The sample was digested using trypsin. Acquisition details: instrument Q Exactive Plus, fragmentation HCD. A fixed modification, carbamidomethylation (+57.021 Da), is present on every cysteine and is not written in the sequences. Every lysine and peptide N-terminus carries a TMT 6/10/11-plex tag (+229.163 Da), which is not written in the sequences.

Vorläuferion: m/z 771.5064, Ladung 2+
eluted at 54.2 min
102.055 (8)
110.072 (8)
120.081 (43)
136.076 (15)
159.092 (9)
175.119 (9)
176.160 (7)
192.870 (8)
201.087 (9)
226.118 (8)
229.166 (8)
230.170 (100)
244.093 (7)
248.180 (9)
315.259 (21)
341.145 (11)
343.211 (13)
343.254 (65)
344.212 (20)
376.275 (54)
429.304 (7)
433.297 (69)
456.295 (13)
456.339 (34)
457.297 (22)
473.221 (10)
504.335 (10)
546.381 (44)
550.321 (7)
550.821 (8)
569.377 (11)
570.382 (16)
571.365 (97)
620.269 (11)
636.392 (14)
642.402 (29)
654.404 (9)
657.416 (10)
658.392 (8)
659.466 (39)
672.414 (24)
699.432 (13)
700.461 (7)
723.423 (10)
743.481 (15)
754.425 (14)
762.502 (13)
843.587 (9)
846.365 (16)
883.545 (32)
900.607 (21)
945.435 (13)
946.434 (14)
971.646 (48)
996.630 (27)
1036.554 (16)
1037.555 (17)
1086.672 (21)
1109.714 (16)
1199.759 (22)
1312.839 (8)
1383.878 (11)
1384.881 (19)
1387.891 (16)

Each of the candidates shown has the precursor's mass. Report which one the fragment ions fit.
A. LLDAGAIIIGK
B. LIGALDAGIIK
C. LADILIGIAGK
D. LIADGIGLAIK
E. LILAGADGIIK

It is A, LLDAGAIIIGK.

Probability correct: 0.99
Peak assignments: 376.275 y(1); 433.297 y(2); 546.381 y(3); 659.466 y(4); 843.587 y(6); 900.607 y(7); 971.646 y(8); 1086.672 y(9); 1199.759 y(10); 343.254 b(1); 456.339 b(2); 571.365 b(3); 642.402 b(4); 883.545 b(7); 996.630 b(8); 1109.714 b(9); 315.259 a(1); 762.502 prec-H2O^2+; 244.093 int DAG; 230.170 tag ion